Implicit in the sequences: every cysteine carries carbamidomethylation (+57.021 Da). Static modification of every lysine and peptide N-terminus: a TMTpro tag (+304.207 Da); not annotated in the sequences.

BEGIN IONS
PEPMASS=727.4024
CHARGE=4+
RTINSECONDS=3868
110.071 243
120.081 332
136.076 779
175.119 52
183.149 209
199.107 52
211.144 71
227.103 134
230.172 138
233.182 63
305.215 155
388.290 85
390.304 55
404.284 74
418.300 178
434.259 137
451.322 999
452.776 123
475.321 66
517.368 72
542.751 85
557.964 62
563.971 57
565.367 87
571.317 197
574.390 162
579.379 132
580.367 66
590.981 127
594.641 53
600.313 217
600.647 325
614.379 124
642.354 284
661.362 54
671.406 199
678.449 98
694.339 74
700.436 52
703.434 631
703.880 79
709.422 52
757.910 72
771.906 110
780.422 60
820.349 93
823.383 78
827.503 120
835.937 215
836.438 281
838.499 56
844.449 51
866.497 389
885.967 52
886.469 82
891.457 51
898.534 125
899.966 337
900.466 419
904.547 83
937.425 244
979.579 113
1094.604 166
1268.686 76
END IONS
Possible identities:
- IVGEYLTGMHHQQPIAVGGYK	very high, 99%
Mods: only the fixed ones | Chemical formula: C120[13C]14H210N30[15N]4O35S | Theoretical neutral mass: 2905.5770 Da | Explained intensity: 64% | Cleavages seen: 15 of 20 | Protein match: [Pyruvate dehydrogenase [acetyl-transferring]]-phosphatase 1, mitochondrial (PDP1, Q9P0J1) | Residues: 432-452
Assignments:
* 451.322 = y1
* 614.379 = y2
* 671.406 = y3
* 827.503 = y5
* 898.534 = y6
* 418.300 = b1
* 517.368 = b2
* 574.390 = b3
* 703.434 = b4
* 866.497 = b5
* 979.579 = b6
* 1268.686 = b9
* 771.906 = b11 2+
* 835.937 = b12 2+
* 899.966 = b13 2+
* 600.313 = b13 3+
* 891.457 = b13-NH3 2+
* 390.304 = a1
* 838.499 = a5
* 183.149 = PI-CO internal
* 211.144 = PI internal
* 110.071 = Imm-H
* 136.076 = Imm-Y
* 305.215 = tag ion
* 600.647 = b13 3+ iso1
* 836.438 = b12 2+ iso1
* 900.466 = b13 2+ iso1

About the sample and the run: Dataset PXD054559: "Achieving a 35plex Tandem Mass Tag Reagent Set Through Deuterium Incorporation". The sample was taken from Homo sapiens. Recorded for this sample: material: cells. Proteins were proteolysed with trypsin. Peptide fragmentation: HCD.